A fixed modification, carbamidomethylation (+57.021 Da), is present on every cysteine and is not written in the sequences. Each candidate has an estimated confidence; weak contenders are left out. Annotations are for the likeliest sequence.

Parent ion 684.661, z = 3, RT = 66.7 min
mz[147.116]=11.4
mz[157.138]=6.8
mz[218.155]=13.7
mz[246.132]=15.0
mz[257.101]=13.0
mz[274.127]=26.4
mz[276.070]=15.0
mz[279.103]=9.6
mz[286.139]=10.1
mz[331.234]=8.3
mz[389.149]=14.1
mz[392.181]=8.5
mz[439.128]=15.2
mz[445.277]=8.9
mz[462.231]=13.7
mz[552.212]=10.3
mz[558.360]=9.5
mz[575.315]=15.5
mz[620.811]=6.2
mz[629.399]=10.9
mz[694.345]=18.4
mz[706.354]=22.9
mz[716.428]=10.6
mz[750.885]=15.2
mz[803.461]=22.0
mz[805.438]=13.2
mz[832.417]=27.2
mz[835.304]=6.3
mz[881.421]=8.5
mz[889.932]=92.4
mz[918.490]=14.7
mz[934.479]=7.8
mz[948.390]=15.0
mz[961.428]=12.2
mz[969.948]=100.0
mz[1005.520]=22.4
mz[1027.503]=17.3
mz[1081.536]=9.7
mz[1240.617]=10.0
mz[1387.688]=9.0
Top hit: unidentified
Neutral mass: 2050.961 Da

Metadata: The sample analysed here came from Homo sapiens. Sample details: strain: HEK-293T; material: cells. The digest was prepared with trypsin. Tandem mass spectra were obtained on Q Exactive by means of HCD fragmentation.